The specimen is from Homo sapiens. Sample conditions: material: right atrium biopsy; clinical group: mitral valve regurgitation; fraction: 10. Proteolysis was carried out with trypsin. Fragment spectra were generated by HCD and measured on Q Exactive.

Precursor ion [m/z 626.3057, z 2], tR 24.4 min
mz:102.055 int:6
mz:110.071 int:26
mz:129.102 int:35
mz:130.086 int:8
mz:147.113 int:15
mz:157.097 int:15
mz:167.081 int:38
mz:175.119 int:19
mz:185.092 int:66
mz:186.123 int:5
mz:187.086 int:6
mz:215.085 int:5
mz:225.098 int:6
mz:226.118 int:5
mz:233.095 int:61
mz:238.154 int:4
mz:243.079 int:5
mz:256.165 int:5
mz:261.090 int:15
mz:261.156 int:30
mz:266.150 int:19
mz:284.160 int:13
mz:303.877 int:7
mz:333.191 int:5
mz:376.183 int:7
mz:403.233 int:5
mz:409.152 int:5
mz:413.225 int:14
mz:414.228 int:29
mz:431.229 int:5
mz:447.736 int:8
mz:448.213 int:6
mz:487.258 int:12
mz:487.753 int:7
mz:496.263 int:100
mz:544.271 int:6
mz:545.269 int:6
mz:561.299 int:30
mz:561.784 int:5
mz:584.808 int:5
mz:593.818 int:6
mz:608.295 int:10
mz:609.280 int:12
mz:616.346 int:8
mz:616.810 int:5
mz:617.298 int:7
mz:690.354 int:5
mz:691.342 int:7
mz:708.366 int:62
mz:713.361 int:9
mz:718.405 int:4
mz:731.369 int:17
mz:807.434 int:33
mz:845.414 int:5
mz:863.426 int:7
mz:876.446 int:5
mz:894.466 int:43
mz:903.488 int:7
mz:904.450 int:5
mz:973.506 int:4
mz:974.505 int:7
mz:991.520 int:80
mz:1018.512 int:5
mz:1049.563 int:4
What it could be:
- EMPSVFGKDNK [0.99]
Molecular formula: C54H86N14O18S
Calculated mass: 1250.5965 Da
Error: +0.3 ppm
Share of listed intensity explained: 73%
Bond coverage: 9 of 10
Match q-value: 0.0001
From protein: EH domain-containing protein 3 (EHD3, Q9NZN3)
Organism: Homo sapiens
Measured neutral mass: 1250.597 Da
Residues whose order the peaks leave open: G7-K8
Assigned peaks:
mz:102.055 int:6 "a1"
mz:110.071 int:26 "?"
mz:129.102 int:35 "y1-18"
mz:130.086 int:8 "y1-17"
mz:147.113 int:15 "y1"
mz:157.097 int:15 "int(PS-28)"
mz:167.081 int:38 "int(PS-18)"
mz:175.119 int:19 "?"
mz:185.092 int:66 "int(PS)"
mz:186.123 int:5 "int(GK)"
mz:187.086 int:6 "?"
mz:215.085 int:5 "?"
mz:225.098 int:6 "?"
mz:226.118 int:5 "?"
mz:233.095 int:61 "a2"
mz:238.154 int:4 "?"
mz:243.079 int:5 "b2-18"
mz:256.165 int:5 "?"
mz:261.090 int:15 "b2"
mz:261.156 int:30 "y2"
mz:266.150 int:19 "int(PSV-18)"
mz:284.160 int:13 "int(PSV)"
mz:303.877 int:7 "?"
mz:333.191 int:5 "int(FGK)"
mz:376.183 int:7 "y3"
mz:403.233 int:5 "?"
mz:409.152 int:5 "?"
mz:413.225 int:14 "?"
mz:414.228 int:29 "?"
mz:431.229 int:5 "int(PSVF)"
mz:447.736 int:8 "y8^2"
mz:448.213 int:6 "?"
mz:487.258 int:12 "?"
mz:487.753 int:7 "y9-17^2"
mz:496.263 int:100 "y9^2"
mz:544.271 int:6 "y5-17"
mz:545.269 int:6 "?"
mz:561.299 int:30 "y5"
mz:561.784 int:5 "y10^2"
mz:584.808 int:5 "?"
mz:593.818 int:6 "?"
mz:608.295 int:10 "?"
mz:609.280 int:12 "?"
mz:616.346 int:8 "int(PSVFGK)"
mz:616.810 int:5 "?"
mz:617.298 int:7 "precursor-18^2"
mz:690.354 int:5 "y6-18"
mz:691.342 int:7 "y6-17"
mz:708.366 int:62 "y6"
mz:713.361 int:9 "?"
mz:718.405 int:4 "?"
mz:731.369 int:17 "?"
mz:807.434 int:33 "y7"
mz:845.414 int:5 "?"
mz:863.426 int:7 "?"
mz:876.446 int:5 "?"
mz:894.466 int:43 "y8"
mz:903.488 int:7 "?"
mz:904.450 int:5 "?"
mz:973.506 int:4 "y9-18"
mz:974.505 int:7 "?"
mz:991.520 int:80 "y9"
mz:1018.512 int:5 "?"
mz:1049.563 int:4 "?"